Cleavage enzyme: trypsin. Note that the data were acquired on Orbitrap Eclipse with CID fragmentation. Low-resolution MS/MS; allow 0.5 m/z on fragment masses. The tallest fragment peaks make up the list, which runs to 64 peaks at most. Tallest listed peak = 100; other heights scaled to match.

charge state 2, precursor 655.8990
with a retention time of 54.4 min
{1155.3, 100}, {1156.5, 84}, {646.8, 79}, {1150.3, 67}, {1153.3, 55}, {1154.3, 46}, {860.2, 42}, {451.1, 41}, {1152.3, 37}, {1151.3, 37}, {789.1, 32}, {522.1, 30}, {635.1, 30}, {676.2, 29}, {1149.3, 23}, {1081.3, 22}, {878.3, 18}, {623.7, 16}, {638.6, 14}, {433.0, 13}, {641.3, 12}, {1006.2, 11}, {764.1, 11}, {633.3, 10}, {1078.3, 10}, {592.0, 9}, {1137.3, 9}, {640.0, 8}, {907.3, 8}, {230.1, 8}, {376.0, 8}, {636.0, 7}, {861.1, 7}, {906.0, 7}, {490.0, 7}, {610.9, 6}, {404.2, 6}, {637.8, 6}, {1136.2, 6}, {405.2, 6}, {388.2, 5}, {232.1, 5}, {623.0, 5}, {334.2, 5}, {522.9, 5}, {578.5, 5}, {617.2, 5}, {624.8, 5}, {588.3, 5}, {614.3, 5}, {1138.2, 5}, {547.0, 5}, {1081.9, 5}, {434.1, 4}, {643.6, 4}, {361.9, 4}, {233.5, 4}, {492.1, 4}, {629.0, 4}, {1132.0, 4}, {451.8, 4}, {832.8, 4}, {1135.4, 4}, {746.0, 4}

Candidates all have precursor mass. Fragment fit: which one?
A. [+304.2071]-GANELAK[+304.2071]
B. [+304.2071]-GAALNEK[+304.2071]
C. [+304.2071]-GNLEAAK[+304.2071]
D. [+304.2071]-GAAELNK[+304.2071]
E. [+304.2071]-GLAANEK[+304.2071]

Answer: A

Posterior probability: 0.99
Fragment assignments: 646.8 (precursor-H2O^2+), 860.2 (b6), 451.1 (y1), 789.1 (b5), 522.1 (y2), 635.1 (y3), 676.2 (b4), 878.3 (y5), 433.0 (b2), 764.1 (y4), 636.0 (y3 isotope), 861.1 (b6 isotope), 617.2 (y3-H2O), 547.0 (b3), 361.9 (b1)